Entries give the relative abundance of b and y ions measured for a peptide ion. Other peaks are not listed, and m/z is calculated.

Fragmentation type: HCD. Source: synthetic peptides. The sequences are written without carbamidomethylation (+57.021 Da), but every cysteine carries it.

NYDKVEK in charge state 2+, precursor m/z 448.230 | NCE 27
147.113 29 y1
252.163 1 y4(2+)
276.155 15 y2
278.114 16 b2
309.676 1 y5(2+)
375.177 1 b6(2+)
375.224 17 y3
391.208 45 y6(2+)
393.140 7 b3
503.319 18 y4
521.235 3 b4
618.346 100 y5
620.304 7 b5
749.346 13 b6
781.409 37 y6

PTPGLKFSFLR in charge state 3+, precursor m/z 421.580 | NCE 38
175.119 65 y1
199.108 24 b2
288.203 12 y2
399.237 10 y6(2+)
435.271 11 y3
522.303 55 y4
532.816 11 y9(2+)
669.372 100 y5
797.467 43 y6
910.551 11 y7
967.572 29 y8

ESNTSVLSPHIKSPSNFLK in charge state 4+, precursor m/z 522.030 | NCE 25
147.113 4 y1
217.082 5 b2
353.200 4 y6(2+)
390.893 5 y10(3+)
396.716 3 y7(2+)
423.243 12 y11(3+)
432.173 2 b4
452.254 24 y12(3+)
489.949 43 y13(3+)
493.260 2 b14(3+)
517.306 11 y9(2+)
519.205 2 b5
521.308 7 y4
522.972 39 y14(3+)
551.982 31 y15(3+)
585.665 19 y16(3+)
585.835 8 y10(2+)
623.679 3 y17(3+)
634.362 30 y11(2+)
647.344 3 b12(2+)
652.690 2 y18(3+)
677.878 54 y12(2+)
705.393 2 y6
734.420 100 y13(2+)
783.954 14 y14(2+)
792.425 2 y7
827.470 13 y15(2+)